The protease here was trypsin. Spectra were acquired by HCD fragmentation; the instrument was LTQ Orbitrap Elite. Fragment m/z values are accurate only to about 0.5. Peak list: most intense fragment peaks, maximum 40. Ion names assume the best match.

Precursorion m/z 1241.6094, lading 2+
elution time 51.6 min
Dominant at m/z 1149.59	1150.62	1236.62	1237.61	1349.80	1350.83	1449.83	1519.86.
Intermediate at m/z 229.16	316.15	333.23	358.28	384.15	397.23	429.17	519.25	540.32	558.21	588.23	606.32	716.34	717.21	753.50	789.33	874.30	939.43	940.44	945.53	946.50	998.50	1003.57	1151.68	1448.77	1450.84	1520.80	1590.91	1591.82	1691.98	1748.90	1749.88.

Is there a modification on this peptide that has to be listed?
No modification to report.

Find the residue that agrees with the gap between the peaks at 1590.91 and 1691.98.
The residue matching the gap of 101.07 is threonine (T), residue mass 101.05.

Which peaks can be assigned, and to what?
229.16 b2
316.15 y3-NH3
333.23 y3
358.28 b3
429.17 b4
519.25 y4
558.21 b5-H2O
588.23 y5-H2O
606.32 y5
716.34 b7-H2O
753.50 y6
939.43 y8
945.53 b10-H2O
946.50 b10-H2O isotope
1149.59 y10
1150.62 y10 isotope
1236.62 y11
1237.61 y11 isotope
1349.80 y12
1350.83 y12 isotope
1448.77 y13
1449.83 y13 isotope
1519.86 y14
1520.80 y14 isotope
1590.91 y15
1591.82 y15 isotope
1691.98 y16
1748.90 y17
1749.88 y17 isotope

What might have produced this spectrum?
LDEAFGTGTAAVISPIGEFSWGEK (prob. 99%)

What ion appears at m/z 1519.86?
That's y14 at m/z 1519.86, in other words the last 14 residues (AVISPIGEFSWGEK), charge 1+.

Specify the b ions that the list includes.
b2, b3 and b4.